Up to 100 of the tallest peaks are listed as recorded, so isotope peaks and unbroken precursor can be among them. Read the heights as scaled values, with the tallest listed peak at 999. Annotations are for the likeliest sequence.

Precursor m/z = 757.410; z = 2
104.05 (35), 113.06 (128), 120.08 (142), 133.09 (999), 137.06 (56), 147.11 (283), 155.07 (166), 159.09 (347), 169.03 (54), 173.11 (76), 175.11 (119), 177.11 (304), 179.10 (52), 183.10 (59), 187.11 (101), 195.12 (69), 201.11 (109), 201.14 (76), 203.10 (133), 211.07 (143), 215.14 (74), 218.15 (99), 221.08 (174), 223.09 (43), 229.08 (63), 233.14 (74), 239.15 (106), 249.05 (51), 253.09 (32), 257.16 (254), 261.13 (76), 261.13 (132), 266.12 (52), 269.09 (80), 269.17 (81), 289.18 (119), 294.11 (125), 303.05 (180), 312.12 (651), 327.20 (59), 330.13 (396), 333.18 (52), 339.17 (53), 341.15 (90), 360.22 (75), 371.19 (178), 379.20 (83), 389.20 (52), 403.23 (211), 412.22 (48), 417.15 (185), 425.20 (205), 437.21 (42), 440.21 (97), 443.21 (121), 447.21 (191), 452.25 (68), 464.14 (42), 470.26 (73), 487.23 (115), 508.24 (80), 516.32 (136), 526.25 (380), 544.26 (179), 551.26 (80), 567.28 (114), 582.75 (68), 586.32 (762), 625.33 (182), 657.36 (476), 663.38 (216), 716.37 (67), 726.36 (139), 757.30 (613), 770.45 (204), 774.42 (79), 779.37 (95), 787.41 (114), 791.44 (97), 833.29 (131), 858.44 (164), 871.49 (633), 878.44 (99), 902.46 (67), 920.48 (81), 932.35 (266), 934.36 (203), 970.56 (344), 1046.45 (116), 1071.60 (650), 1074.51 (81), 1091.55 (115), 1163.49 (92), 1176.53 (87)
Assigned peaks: 211.07 b2-18 | 229.08 b2 | 312.12 b3-18 | 330.13 b3 | 341.15 int. PEN | 360.22 y3 | 425.20 b4-18 | 440.21 int. PENV | 443.21 b4 | 526.25 b5-18 | 544.26 b5 | 586.32 y5 | 657.36 y6 | 726.36 b7-18 | 770.45 y7 | 871.49 y8 | 970.56 y9 | 1071.60 y10
Possible identities:
* [Delta:H(2)C(2)]-DSTITVTLAPENVK (0.90)
Calculated mass: 1512.8035 Da; Backbone bonds with an ion: 9 of 13; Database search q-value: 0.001

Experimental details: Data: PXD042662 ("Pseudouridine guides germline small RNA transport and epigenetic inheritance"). Sample origin: Arabidopsis thaliana. Sample conditions: extract: anti-GFP immunoprecipitation. The digestion used trypsin. The spectra were recorded on Orbitrap Exploris 480.